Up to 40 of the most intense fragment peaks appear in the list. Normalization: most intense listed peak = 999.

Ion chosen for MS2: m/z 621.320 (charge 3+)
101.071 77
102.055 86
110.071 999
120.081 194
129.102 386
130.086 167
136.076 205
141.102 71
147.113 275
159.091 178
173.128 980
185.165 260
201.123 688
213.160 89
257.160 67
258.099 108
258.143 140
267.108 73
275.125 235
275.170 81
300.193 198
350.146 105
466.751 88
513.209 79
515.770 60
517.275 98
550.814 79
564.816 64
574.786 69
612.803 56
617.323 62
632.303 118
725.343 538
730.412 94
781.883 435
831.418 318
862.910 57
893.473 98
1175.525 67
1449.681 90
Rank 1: SLVIWDN[Deamidated]DRLTC[Carbamidomethyl]IQK (98%)
Chemical formula: C81H132N22O26S
Monoisotopic mass: 1860.9404 Da
Intensity explained: 65%
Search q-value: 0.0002
From protein: Retinoid-binding protein 7 (RBP7, Q96R05)
Measured neutral mass: 1860.938 Da
Order taken from the database: S1-L2, D8-I13
Ion assignments: 147.113: y1 | 275.170: y2 | 517.275: y8++ | 574.786: y9++ | 632.303: y10++ | 1449.681: y11 | 725.343: y11++ | 781.883: y12++ | 831.418: y13++ | 201.123: b2 | 300.193: b3 | 129.102: y1-H2O | 130.086: y1-NH3 | 257.160: y2-H2O | 258.143: y2-NH3 | 173.128: a2 | 185.165: int(LV-CO) | 213.160: int(LV) | 101.071: Imm-Q | 159.091: Imm-W

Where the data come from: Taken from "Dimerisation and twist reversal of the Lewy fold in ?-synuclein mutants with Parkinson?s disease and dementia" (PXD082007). Taxon: Homo sapiens. Experimental condition: material: brain; extract: sarkosyl-insoluble fraction; clinical group: Parkinson's disease; method: label-free LC-MS/MS, Q Exactive Plus. Proteins were proteolysed with trypsin. Fragmentation was carried out by HCD.